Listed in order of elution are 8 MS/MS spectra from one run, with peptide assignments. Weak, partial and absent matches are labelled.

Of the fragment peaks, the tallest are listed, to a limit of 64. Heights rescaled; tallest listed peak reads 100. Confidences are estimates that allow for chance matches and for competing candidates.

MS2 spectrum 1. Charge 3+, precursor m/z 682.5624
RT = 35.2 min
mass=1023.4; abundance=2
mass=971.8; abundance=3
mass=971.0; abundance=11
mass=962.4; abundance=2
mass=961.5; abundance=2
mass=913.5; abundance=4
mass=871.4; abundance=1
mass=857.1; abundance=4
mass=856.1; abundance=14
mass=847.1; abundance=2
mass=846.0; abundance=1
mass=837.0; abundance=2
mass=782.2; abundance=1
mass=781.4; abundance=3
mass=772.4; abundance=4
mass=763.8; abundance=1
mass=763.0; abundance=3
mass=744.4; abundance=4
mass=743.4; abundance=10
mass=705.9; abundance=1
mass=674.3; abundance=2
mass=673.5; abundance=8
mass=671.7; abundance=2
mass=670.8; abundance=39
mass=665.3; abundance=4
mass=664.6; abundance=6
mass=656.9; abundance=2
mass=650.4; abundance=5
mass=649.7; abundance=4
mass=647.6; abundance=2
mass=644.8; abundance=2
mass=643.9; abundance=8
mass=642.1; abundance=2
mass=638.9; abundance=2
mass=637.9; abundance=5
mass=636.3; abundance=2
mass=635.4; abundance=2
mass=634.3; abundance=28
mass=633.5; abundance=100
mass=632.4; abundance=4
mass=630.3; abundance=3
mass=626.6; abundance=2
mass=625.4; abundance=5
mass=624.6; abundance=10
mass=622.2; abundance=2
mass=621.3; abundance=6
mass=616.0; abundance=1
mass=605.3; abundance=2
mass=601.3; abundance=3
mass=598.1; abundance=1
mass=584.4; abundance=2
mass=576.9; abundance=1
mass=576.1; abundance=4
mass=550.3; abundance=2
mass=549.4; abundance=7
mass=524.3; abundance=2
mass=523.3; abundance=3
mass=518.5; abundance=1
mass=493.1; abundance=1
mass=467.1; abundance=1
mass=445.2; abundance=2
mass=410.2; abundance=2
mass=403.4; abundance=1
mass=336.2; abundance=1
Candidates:
* EPEEGEDDRDS[Phospho]ANGEDDS (99%)
Formula: C73H109N22O45P; Intensity explained: 12%; Bonds covered: 5 of 17; From protein: Heterogeneous nuclear ribonucleoproteins C1/C2 (Hnrnpc, Q9Z204); Species: Mus musculus
Fragment annotation: b11-H3PO4++ (621.3), b12-H3PO4++ (656.9), b13++ (763.0), y14++ (781.4), b15++ (856.1), b16++ (913.5), b17++ (971.0)

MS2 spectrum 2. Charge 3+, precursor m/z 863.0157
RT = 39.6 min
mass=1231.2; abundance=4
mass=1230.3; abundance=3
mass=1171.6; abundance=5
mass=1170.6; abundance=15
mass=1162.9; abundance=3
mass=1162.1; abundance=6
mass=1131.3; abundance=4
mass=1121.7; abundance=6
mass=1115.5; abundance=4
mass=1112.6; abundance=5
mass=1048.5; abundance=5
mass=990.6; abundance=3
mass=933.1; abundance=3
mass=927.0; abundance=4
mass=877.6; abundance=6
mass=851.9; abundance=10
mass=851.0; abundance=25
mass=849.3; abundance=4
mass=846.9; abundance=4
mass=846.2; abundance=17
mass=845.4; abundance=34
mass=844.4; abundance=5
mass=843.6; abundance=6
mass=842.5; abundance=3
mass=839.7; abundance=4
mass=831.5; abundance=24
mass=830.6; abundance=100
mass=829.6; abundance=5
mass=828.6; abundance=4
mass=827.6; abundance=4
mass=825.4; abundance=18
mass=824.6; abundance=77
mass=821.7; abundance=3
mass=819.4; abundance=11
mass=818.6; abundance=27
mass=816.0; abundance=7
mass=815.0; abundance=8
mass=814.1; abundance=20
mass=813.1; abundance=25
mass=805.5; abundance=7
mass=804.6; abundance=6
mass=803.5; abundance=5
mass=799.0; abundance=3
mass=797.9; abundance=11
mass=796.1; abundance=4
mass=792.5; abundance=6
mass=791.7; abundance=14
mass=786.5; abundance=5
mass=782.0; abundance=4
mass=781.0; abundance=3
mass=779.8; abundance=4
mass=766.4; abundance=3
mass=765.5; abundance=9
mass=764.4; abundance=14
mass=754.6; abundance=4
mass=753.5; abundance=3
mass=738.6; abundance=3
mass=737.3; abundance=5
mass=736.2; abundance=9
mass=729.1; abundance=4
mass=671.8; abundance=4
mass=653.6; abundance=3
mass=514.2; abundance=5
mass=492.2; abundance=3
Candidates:
* KNDGVKESSES[Phospho]TNT[Phospho]TIEDEDTK (20%)
* KNDGVKESS[Phospho]ESTNT[Phospho]TIEDEDTK (15%)
* KNDGVKES[Phospho]SESTNT[Phospho]TIEDEDTK (15%)
* KNDGVKESSES[Phospho]TNTT[Phospho]IEDEDTK (10%)
The doubt is over which residue is modified.
Fragment annotation for the first candidate: y4 (492.2), b5 (514.2), b12++ (671.8), y6 (736.2), y6 13C (737.3), b14++ (819.4), precursor-H3PO4+++ (830.6), y7 (849.3), b16-H3PO4++ (877.6), b18++ (1048.5), y19++ (1115.5), b20-H3PO4++ (1121.7), y9 (1131.3), b20++ (1170.6)

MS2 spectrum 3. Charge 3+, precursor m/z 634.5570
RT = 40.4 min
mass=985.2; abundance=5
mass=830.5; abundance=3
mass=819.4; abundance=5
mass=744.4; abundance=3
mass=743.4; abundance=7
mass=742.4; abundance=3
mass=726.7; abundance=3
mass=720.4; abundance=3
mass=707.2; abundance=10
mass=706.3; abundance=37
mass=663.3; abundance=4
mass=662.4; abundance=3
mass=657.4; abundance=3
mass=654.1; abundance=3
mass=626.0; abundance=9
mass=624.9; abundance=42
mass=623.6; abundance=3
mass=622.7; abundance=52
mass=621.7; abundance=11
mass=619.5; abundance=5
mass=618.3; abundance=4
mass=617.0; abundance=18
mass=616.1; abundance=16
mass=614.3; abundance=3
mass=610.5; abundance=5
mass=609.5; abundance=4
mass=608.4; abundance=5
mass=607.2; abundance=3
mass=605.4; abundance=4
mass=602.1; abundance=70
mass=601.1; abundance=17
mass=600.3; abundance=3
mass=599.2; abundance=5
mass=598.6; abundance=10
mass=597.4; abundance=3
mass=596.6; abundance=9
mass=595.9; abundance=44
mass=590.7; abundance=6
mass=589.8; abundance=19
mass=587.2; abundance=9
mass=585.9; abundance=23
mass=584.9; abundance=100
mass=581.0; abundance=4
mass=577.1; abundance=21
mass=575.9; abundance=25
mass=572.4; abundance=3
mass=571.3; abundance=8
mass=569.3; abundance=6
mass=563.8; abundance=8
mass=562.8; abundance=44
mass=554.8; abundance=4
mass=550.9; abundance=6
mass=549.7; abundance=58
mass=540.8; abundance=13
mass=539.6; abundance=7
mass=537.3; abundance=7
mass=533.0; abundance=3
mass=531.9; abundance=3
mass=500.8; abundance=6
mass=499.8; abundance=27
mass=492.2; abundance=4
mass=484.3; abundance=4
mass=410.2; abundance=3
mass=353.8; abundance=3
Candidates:
* ESS[Phospho]DSTNTT[Phospho]IEDEDAK (15%)
* ES[Phospho]SDSTNTT[Phospho]IEDEDAK (15%)
* ESSDS[Phospho]TNTT[Phospho]IEDEDAK (10%)
* ESS[Phospho]DSTNT[Phospho]TIEDEDAK (5%)
The doubt is over which residue is modified.
Fragment annotation for the first candidate: b10-H3PO4++ (549.7), b10++ (598.6), precursor-H3PO4+++ (602.1), y6 (706.3), y6 13C (707.2), b9-H3PO4 (985.2)

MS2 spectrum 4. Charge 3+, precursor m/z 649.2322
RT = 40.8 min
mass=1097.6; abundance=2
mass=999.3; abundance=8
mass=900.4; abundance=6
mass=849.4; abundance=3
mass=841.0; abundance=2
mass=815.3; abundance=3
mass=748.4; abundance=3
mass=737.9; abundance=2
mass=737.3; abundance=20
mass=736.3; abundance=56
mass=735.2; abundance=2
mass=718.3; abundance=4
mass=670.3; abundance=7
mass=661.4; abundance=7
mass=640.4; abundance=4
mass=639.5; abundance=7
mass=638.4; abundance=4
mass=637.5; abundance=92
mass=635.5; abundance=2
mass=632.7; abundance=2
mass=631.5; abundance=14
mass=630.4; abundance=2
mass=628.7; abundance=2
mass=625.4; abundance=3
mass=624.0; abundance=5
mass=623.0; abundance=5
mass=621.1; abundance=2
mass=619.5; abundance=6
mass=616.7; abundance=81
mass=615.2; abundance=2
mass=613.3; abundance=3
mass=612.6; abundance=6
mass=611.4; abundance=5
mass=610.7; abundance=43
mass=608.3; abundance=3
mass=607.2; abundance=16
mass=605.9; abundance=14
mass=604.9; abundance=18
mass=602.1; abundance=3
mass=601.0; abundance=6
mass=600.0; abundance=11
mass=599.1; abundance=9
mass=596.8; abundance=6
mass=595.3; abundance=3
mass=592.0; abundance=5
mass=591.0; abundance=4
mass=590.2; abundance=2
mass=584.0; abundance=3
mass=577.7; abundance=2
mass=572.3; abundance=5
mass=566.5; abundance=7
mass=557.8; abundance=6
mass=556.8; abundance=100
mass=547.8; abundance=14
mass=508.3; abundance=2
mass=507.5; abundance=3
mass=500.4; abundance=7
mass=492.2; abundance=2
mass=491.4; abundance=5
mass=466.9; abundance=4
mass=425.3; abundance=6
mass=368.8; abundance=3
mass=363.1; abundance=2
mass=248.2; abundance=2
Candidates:
* ESS[Phospho]ESTNT[Phospho]TIEDEDTK (20%)
* ES[Phospho]SESTNT[Phospho]TIEDEDTK (20%)
* ESS[Phospho]ESTNTT[Phospho]IEDEDTK (10%)
* ES[Phospho]SESTNTT[Phospho]IEDEDTK (10%)
The doubt is over which residue is modified.
Fragment annotation for the first candidate: y2 (248.2), y3 (363.1), b10-H3PO4++ (556.8), y5-NH3 (590.2), b5 (600.0), y5 (607.2), y5 13C (608.3), precursor-H3PO4+++ (616.7), y6 (736.3), y6 13C (737.3), b7 (815.3), y7 (849.4), b9-H3PO4 (999.3)

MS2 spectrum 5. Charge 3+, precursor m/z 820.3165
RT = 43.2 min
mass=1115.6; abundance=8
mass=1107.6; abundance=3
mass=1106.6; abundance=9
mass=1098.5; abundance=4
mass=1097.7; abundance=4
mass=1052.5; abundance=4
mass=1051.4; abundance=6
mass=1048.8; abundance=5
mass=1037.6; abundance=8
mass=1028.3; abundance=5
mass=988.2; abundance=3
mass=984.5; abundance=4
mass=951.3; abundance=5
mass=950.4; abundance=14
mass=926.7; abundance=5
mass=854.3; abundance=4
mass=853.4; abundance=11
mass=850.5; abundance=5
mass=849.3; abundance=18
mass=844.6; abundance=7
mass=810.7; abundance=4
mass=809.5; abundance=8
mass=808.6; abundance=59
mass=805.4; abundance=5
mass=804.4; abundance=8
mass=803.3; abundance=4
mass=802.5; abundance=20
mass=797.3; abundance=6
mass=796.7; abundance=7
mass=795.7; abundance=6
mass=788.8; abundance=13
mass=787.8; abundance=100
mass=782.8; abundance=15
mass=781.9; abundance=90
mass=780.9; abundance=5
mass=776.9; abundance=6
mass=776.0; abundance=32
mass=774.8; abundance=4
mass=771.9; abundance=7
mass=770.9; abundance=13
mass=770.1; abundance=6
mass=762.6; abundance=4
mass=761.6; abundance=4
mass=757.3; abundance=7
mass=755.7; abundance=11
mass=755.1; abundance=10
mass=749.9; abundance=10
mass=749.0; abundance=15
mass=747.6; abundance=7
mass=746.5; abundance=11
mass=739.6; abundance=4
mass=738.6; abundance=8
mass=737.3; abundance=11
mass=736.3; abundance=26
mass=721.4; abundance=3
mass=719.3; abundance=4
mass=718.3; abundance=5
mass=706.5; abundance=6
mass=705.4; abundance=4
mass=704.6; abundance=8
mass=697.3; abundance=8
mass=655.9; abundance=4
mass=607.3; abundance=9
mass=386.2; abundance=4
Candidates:
* NDGVKES[Phospho]SES[Phospho]TNTTIEDEDTK (30%)
* NDGVKESS[Phospho]ES[Phospho]TNTTIEDEDTK (20%)
* NDGVKESSES[Phospho]T[Phospho]NTTIEDEDTK (15%)
* NDGVKES[Phospho]S[Phospho]ESTNTTIEDEDTK (10%)
The doubt is over which residue is modified.
Fragment annotation for the first candidate: b4 (386.2), y5 (607.3), b12-H3PO4++ (655.9), b13-H3PO4++ (706.5), y6 (736.3), y6 13C (737.3), b13-H2O++ (746.5), b13++ (755.7), y13++ (781.9), precursor-H3PO4+++ (787.8), y7 (849.3), b15-H2O++ (853.4), y8 (950.4), y8 13C (951.3), b17++ (984.5), y17++ (1037.6), y9 (1051.4), y9 13C (1052.5), b19++ or y19-H2O++ (1106.6), y19++ (1115.6)

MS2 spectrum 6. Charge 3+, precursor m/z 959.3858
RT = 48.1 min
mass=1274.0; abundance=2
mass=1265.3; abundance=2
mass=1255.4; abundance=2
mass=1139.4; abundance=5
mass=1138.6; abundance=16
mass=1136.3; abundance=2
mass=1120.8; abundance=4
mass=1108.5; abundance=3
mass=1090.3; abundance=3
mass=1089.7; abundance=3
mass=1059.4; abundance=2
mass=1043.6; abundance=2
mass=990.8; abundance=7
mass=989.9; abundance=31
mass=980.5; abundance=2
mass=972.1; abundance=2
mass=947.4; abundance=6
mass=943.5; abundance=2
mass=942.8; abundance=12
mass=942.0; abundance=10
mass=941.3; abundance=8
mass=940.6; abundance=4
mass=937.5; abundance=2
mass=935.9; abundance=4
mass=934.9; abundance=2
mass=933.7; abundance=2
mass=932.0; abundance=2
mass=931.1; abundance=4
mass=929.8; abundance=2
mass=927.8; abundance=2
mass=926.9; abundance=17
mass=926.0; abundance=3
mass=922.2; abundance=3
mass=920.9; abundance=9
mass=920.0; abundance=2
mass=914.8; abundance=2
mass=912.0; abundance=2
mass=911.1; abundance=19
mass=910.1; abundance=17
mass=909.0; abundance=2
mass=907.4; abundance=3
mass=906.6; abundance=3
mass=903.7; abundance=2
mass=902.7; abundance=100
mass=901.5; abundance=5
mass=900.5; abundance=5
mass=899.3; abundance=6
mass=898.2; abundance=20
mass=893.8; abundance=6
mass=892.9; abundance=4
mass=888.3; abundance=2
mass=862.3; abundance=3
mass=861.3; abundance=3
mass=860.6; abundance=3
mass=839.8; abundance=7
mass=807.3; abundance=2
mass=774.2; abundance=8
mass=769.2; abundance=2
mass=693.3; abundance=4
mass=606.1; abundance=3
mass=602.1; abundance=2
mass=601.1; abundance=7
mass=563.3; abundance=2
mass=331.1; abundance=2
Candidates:
* EAAEAEPAEPSS[Phospho]PAAEAEGAS[Phospho]ASSTSSPK (30%)
* EAAEAEPAEPS[Phospho]S[Phospho]PAAEAEGASASSTSSPK (30%)
* EAAEAEPAEPS[Phospho]SPAAEAEGAS[Phospho]ASSTSSPK (15%)
The doubt is over which residue is modified.
Fragment annotation for the first candidate: b6 (601.1), b6 13C (602.1), y6 (606.1), y7 (693.3), b8 (769.2), b9 (898.2), b9 13C (899.3), precursor-H3PO4+++ (926.9), y20++ (989.9), y11 (1059.4), y23++ (1138.6)

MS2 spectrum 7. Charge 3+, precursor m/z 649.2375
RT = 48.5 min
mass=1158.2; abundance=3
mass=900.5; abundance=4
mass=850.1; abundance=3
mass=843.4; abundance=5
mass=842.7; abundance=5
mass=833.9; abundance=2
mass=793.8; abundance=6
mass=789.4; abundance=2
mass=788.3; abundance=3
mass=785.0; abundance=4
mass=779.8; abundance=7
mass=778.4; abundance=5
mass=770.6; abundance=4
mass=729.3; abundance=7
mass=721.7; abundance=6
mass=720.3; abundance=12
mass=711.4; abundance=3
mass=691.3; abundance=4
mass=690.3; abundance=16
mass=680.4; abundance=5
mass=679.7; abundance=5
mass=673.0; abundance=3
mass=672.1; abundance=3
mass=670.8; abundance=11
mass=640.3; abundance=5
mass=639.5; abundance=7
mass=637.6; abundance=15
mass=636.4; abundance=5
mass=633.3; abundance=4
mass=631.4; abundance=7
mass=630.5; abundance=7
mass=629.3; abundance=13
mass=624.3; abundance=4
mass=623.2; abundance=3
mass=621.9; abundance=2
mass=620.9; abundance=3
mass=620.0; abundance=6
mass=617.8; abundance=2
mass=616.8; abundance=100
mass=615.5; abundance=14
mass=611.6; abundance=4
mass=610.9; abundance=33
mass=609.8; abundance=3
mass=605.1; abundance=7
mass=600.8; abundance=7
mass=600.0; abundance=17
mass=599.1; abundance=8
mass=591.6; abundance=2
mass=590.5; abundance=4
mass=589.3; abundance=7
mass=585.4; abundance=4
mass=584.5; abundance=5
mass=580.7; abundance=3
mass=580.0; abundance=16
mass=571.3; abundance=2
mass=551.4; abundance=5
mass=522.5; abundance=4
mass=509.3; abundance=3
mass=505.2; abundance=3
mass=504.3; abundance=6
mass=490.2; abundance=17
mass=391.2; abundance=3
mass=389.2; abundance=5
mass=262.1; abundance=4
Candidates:
* KTS[Phospho]FDENDS[Phospho]EELEDK (65%)
* KT[Phospho]SFDENDS[Phospho]EELEDK (35%)
The doubt is over which residue is modified.
From protein: Eukaryotic translation initiation factor 5B (Eif5b, Q05D44); Species: Mus musculus
Fragment annotation for the first candidate: y2 (262.1), y3 (391.2), y4 (504.3), y4 13C (505.2), b8++ (509.3), y9++ (580.0), precursor-H3PO4+++ (616.8), y5 (633.3), b6-H3PO4 (690.3), b6-H3PO4 13C (691.3), b11++ (721.7), b12-H3PO4++ (729.3), b12++ (778.4), b6 (788.3), b13-H3PO4++ (793.8)

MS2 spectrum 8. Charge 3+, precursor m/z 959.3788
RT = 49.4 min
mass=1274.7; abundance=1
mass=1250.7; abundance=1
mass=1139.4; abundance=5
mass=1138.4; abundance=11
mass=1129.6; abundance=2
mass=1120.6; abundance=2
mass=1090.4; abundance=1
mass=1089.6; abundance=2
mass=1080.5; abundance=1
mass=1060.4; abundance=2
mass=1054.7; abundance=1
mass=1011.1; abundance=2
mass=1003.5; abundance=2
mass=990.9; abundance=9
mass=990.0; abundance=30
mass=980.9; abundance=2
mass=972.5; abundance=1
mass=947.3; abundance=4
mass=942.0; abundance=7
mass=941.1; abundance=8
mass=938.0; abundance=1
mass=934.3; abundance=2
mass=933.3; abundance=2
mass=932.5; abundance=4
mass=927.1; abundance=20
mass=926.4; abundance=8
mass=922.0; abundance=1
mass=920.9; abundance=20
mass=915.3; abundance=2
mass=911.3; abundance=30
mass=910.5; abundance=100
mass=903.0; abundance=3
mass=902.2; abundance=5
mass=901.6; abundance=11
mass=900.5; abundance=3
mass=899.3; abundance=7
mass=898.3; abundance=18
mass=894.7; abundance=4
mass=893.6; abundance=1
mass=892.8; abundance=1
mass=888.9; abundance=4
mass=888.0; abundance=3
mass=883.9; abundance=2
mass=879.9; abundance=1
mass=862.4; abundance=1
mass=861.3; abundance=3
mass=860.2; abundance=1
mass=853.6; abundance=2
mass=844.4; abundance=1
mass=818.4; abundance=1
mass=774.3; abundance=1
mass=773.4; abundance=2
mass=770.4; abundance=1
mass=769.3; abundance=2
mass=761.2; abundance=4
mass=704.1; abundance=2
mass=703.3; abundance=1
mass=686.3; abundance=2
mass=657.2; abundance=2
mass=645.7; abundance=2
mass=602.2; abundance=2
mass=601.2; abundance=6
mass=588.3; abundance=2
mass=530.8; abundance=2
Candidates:
* EAAEAEPAEPSS[Phospho]PAAEAEGASASSTSS[Phospho]PK (40%)
* EAAEAEPAEPS[Phospho]SPAAEAEGASASSTSS[Phospho]PK (15%)
* EAAEAEPAEPSS[Phospho]PAAEAEGASASSTS[Phospho]SPK (10%)
* EAAEAEPAEPSSPAAEAEGAS[Phospho]ASSTSS[Phospho]PK (5%)
The doubt is over which residue is modified.
Fragment annotation for the first candidate: b6 (601.2), b6 13C (602.2), y6 (686.3), y7 (773.4), y7 13C (774.3), b9 or y18++ (898.3), b18-H2O++ (900.5), precursor-H3PO4+++ (927.1), y19-H2O++ (932.5), y20-H3PO4++ (941.1), y20++ (990.0), y23-H3PO4++ (1089.6), y23-H2O++ (1129.6), y23++ (1138.4)

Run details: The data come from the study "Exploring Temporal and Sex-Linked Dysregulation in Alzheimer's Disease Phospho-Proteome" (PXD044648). This one is from Mus musculus. Hippocampus lysed in 2% SDS with protease/phosphatase inhibitors, FASP digestion with LysC/trypsin, C18 desalting, TiO2 phosphopeptide enrichment; 300 ng injected, randomized; NanoAcquity UPLC with Orbitrap Elite LC-MS/MS. Proteins were cut into peptides with trypsin. Peptides were fragmented with CID and the spectra were recorded on LTQ Orbitrap Elite. Expect fragment mass errors of up to 0.5 m/z.